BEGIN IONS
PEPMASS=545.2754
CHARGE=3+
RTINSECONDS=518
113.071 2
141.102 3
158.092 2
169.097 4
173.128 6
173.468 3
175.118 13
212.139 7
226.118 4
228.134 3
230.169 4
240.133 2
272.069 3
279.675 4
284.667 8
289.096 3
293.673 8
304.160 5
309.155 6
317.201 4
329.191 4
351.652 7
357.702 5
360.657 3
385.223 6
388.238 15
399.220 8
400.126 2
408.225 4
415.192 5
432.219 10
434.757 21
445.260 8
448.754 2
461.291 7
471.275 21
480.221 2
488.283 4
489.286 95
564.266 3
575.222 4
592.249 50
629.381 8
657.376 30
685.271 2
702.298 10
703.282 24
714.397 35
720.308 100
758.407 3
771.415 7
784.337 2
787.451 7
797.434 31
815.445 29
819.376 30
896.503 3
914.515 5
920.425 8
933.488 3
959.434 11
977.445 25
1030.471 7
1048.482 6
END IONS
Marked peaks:
* 141.102 = int(PA-CO)
* 158.092 = y1-NH3
* 169.097 = int(PA)
* 175.118 = y1
* 226.118 = int(PAG)
* 228.134 = int(VQ)
* 230.169 = tag ion
* 289.096 = int(QC[Carbamidomethyl])
* 304.160 = y2
* 317.201 = b1
* 351.652 = y5-H2O(2+)
* 360.657 = y5(2+)
* 388.238 = b2
* 415.192 = y3-NH3
* 432.219 = y3
* 461.291 = a3
* 471.275 = b3-H2O
* 480.221 = y8-H2O(2+)
* 489.286 = b3
* 564.266 = y10-H2O(2+)
* 575.222 = y4-NH3
* 592.249 = y4
* 629.381 = a5
* 657.376 = b5
* 702.298 = y5-H2O
* 703.282 = y5-NH3
* 714.397 = b6
* 720.308 = y5
* 787.451 = a7
* 797.434 = b7-H2O
* 815.445 = b7
* 819.376 = y6
* 896.503 = b8-H2O
* 914.515 = b8
* 920.425 = y7
* 959.434 = y8-H2O
* 977.445 = y8
* 1030.471 = y9-H2O
* 1048.482 = y9
Peptide call: [TMT6plex]-SATPAGTVQC[Carbamidomethyl]QER
Estimated confidence: 0.99
Mods: a TMT 6/10/11-plex tag on the N-terminus and carbamidomethylation on C10 | Matched intensity: 83% | Bonds covered: 12 of 12 | Species: Chaetomium thermophilum | Neutral mass: 1632.804 Da | Order taken from the database: none

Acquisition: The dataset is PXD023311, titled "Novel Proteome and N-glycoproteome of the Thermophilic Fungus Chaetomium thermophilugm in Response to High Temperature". Material from Thermochaetoides thermophila was analysed. Experimental condition: strain: CGMCC 3.17990; material: mycelium; medium: CCM medium; time: 3 days growth; temperature: 30, 50 and 55 °C mixed in one TMT set; fraction: 11. Protease for the digest: trypsin. Which instrument and fragmentation? Q Exactive Plus and HCD.